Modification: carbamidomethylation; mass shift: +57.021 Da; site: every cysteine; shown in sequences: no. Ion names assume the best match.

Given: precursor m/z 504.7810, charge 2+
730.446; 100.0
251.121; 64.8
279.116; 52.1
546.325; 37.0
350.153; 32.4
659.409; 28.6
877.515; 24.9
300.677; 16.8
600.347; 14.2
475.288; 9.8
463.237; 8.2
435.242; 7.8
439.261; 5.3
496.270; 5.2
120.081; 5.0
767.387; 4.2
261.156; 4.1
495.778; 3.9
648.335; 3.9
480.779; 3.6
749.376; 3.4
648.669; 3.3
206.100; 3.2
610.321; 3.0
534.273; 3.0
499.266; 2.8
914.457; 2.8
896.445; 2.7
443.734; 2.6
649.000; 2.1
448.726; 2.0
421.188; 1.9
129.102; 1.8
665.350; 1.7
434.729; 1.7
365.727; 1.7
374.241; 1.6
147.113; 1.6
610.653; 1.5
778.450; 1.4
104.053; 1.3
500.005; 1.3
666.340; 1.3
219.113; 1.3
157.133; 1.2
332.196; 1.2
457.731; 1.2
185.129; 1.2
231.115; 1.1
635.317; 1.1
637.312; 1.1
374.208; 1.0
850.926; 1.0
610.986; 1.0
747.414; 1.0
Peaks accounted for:
147.113	y1+
261.156	y2+
374.241	y3+
475.288	y4+
546.325	y5+
659.409	y6+
730.446	y7+
365.727	y7++
877.515	y8+
439.261	y8++
279.116	b2+
350.153	b3+
463.237	b4+
534.273	b5+
635.317	b6+
129.102	y1-H2O+
251.121	a2+
435.242	a4+
495.778	p-H2O++
496.270	p-NH3++
219.113	int. FA
332.196	int. FAI
104.053	imm(M)
120.081	imm(F)
Peptide call: MFAIATINK, probability 99%
Modifications: none | Calculated monoisotopic mass: 1007.5474 Da | Error: +0.1 ppm | Intensity explained: 82% | Bond coverage: 8 of 8 | Precursor neutral mass: 1007.547 Da | Residues whose order the peaks leave open: none
Apparently also in the isolation window: ALCHALTFPSLQR, 3+, precursor 505.27. Ions: b2+ 185.129, y5+ 600.347, b6+ 666.340, y6+ 747.414, b7+ 767.387, b8+ 914.457

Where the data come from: Sample conditions: run type: standard. MS2 fragmentation method: HCD. These are synthetic peptides, not a digest.